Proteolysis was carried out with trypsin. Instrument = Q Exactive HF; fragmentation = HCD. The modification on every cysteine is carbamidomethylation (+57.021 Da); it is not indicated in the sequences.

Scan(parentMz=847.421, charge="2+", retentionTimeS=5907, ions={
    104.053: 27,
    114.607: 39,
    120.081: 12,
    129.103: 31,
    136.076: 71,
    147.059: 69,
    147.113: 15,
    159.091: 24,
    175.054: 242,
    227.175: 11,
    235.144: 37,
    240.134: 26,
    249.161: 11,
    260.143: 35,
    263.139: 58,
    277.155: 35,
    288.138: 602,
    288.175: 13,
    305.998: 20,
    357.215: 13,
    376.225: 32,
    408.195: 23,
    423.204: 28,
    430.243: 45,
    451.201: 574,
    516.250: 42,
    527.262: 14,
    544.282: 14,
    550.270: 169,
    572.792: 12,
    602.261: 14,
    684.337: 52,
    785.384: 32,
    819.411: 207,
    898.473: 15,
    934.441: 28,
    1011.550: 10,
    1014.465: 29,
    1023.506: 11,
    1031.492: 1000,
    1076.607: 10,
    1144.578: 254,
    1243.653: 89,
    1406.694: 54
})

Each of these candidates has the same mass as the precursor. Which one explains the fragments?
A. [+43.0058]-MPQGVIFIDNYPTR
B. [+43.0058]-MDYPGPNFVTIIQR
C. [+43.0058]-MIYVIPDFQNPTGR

The peptide is [+43.0058]-MIYVIPDFQNPTGR (C). A count of matched b and y ions gives 1 for A, 1 for B and 13 for C.

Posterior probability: 90%
Peak identities: 430.243 is y4 | 544.282 is y5 | 819.411 is y7 | 934.441 is y8 | 1031.492 is y9 | 516.250 is y9++ | 1144.578 is y10 | 572.792 is y10++ | 1243.653 is y11 | 175.054 is b1 | 288.138 is b2 | 451.201 is b3 | 550.270 is b4 | 527.262 is y5-NH3 | 1014.465 is y9-NH3 | 147.059 is a1 | 260.143 is a2 | 423.204 is a3 | 235.144 is internal YV-CO | 249.161 is internal IY-CO | 263.139 is internal YV | 277.155 is internal IY | 376.225 is internal IYV | 602.261 is internal PDFQN | 104.053 is immonium M | 120.081 is immonium F | 136.076 is immonium Y